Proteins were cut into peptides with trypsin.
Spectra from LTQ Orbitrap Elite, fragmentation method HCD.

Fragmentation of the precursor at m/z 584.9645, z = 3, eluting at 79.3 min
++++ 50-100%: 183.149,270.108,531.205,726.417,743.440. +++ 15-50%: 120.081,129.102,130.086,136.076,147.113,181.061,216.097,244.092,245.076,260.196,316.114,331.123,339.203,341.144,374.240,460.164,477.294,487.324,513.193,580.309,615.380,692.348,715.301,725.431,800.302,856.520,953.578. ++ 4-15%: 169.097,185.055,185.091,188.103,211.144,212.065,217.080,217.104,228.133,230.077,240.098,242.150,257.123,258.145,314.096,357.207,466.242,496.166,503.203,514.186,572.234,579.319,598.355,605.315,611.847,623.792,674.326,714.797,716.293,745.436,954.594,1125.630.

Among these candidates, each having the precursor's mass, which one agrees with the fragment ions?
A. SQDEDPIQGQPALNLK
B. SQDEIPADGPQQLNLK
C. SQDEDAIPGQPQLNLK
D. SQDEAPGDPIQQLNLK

D - SQDEAPGDPIQQLNLK. Matched b and y ion counts: 7 for A, 9 for B, 8 for C and 16 for D.

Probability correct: 99%
Fragment assignments:
  129.102 y1-H2O
  130.086 y1-NH3
  147.113 y1
  169.097 internal AP
  183.149 internal PI-CO
  188.103 a2
  211.144 internal PI
  216.097 b2
  217.080 internal DE-CO
  228.133 internal LN
  242.150 internal IQ
  244.092 internal QD
  245.076 internal DE
  257.123 internal QQ
  260.196 y2
  270.108 internal PGD
  314.096 b3-NH3
  316.114 internal DEA
  331.123 b3
  339.203 internal PIQ
  341.144 internal APGD
  357.207 y3-NH3
  374.240 y3
  460.164 b4
  477.294 y8^2
  487.324 y4
  513.193 b5-H2O
  531.205 b5
  598.355 y5-NH3
  611.847 y11^2
  615.380 y5
  726.417 y6-NH3
  743.440 y6
  800.302 b8
  856.520 y7
  953.578 y8
  1125.630 y10